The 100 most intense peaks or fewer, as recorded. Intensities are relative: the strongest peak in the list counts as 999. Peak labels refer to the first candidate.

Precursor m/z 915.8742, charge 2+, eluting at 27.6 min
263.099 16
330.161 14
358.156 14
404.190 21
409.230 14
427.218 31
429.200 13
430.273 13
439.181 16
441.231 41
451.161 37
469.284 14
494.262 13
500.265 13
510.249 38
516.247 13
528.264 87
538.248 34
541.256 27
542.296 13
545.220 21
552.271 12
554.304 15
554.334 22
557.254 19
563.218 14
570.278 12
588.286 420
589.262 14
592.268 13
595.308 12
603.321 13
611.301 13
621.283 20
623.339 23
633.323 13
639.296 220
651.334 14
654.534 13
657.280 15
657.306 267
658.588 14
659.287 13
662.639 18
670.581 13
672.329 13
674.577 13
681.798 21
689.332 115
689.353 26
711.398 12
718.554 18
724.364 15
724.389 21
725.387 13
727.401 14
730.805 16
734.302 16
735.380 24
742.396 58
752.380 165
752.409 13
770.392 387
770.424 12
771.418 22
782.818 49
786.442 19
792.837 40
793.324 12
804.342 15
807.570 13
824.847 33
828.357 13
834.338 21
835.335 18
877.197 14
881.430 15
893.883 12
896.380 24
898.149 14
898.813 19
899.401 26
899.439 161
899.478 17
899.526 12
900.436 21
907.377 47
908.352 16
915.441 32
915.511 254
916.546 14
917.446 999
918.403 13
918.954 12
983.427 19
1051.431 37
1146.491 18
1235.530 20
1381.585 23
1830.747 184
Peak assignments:
451.161,y4
896.380,b8
983.427,b9
1146.491,b10
681.798,b12-H2O(2+)
782.818,b14-H2O(2+)
907.377,p-NH3(2+)
1830.747,p
Best candidate: WSTAPHDTSYSFDSTE (possible)

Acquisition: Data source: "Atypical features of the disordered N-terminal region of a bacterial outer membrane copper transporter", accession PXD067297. Source species: Caulobacter vibrioides NA1000. Experimental condition: strain: NA1000; medium: PYE. Protease used: trypsin. Which instrument? timsTOF Pro.